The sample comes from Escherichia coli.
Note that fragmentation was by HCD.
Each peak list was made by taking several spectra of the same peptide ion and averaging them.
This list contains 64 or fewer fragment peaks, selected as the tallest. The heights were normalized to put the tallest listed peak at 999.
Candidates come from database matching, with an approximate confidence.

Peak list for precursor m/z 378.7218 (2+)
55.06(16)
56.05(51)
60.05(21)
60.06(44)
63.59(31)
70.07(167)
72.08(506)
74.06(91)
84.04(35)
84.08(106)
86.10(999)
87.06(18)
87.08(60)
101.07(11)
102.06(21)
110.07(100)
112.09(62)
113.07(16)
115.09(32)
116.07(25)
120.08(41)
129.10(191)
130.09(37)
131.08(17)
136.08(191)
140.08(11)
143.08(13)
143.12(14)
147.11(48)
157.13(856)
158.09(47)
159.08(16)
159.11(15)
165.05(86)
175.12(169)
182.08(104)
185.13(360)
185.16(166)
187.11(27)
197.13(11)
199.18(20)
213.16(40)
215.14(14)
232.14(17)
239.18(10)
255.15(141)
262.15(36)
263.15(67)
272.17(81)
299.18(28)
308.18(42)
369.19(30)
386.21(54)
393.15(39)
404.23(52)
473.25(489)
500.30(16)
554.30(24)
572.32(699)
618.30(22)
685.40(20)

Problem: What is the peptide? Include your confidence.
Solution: {"ALVSNPR": 0.99}

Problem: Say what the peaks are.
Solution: S immonium at 60.05 | P immonium at 70.07 | V immonium at 72.08 | L/I immonium at 86.10 | N immonium at 87.06 | R-17 immonium at 112.09 | a2 at 157.13 | y1-17 at 158.09 | internal VS-28 at 159.11 | y1 at 175.12 | b2 at 185.13 | internal LV-28 at 185.16 | internal VS at 187.11 | internal LV at 213.16 | y2-17 at 255.15 | y2 at 272.17 | y3-17 at 369.19 | y3 at 386.21 | y4 at 473.25 | y5-18 at 554.30 | y5 at 572.32 | y6 at 685.40

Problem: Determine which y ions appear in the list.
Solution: y1, y2, y3, y4, y5 and y6.